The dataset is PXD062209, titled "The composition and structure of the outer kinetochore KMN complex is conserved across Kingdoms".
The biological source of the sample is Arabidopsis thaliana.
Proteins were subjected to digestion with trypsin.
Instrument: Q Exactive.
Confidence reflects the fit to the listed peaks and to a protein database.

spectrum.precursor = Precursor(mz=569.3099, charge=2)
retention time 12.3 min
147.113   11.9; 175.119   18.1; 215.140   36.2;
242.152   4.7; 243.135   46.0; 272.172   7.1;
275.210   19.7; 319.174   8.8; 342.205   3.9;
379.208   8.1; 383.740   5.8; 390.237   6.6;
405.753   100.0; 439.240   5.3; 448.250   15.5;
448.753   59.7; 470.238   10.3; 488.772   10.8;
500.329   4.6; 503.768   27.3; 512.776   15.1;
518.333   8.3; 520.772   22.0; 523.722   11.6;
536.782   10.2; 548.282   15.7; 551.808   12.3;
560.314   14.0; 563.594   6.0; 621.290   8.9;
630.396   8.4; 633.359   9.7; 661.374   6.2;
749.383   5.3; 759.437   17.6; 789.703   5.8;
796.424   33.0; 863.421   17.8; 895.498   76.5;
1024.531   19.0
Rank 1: IEVYDKDKK [confident]
Modifications: none
Calculated monoisotopic mass: 1136.6077 Da
Precursor mass error: -2.2 ppm
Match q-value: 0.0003
Precursor neutral mass: 1136.605 Da
Stretches of unproven order: none
Ions assigned:
| m/z | ion |
|---|---|
| 147.113 | y1 |
| 215.140 | a2 |
| 243.135 | b2 |
| 275.210 | y2 |
| 342.205 | b3 |
| 390.237 | y3 |
| 439.240 | y7-18(2+) |
| 448.250 | y7(2+) |
| 500.329 | y4-18 |
| 503.768 | y8-18(2+) |
| 512.776 | y8(2+) |
| 518.333 | y4 |
| 560.314 | prec-18(2+) |
| 633.359 | y5 |
| 796.424 | y6 |
| 863.421 | b7 |
| 895.498 | y7 |
| 1024.531 | y8 |